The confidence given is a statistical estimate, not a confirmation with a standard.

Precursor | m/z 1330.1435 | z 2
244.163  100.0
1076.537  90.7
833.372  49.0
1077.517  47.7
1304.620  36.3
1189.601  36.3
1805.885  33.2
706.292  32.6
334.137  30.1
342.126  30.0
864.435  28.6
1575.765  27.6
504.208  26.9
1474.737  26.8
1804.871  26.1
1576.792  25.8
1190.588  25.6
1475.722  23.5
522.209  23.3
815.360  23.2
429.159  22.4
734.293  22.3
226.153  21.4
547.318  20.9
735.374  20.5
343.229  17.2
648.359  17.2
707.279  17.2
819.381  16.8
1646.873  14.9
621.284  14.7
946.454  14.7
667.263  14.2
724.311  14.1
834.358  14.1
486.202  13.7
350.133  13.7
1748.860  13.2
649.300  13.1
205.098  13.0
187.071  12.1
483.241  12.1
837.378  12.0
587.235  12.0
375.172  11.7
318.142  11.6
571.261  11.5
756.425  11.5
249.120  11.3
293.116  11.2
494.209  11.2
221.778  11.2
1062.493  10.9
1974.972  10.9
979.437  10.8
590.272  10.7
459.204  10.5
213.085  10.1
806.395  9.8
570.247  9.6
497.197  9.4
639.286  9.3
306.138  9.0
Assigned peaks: 244.163: y2, 343.229: y3, 547.318: y5, 648.359: y6, 864.435: y8, 1189.601: y11, 1304.620: y12, 1474.737: y14, 1575.765: y15, 1804.871: y18, 1974.972: y20, 522.209: b5, 226.153: y2-H2O, 318.142: b3-H2O, 504.208: b5-H2O, 667.263: b6-H2O, 837.378: b8-H2O, 334.137: int FGE, 342.126: int PDE, 350.133: int GEY, 429.159: int PDES, 497.197: int FGEY, 1805.885: y18+i
Top candidate: STFGEYGLGTATGIDLPDESTGFVPK (prob. 90%)
Chemical formula: C119H179N27O42 | Calculated monoisotopic mass: 2658.2701 Da | Explained intensity: 45% | Protein: Penicillin-binding protein 2B (penA, P0A3M5) | Taxon: Streptococcus pneumoniae | Stretches of unproven order: S1-E5, G7-L8, G9-A11, G13-I14, L16-D18, E19-S20, G22-F23, P25-K26

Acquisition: Material from Streptococcus pneumoniae TIGR4 was analysed. The study checks for ribosomal protein bL27 and its N-terminal processing in purified 70S ribosomes of Streptococcus pneumoniae. Ribosomes from wild-type TIGR4 are compared with those from a TIGR4 mutant lacking the Prp protease, one run each. Conditions of this sample: strain: TIGR4; material: purified 70S ribosome; genotype: wild type; extract: in-gel trypsin digest, three gel slices. The peptides come from proteins digested with trypsin. MS used: Q Exactive HF.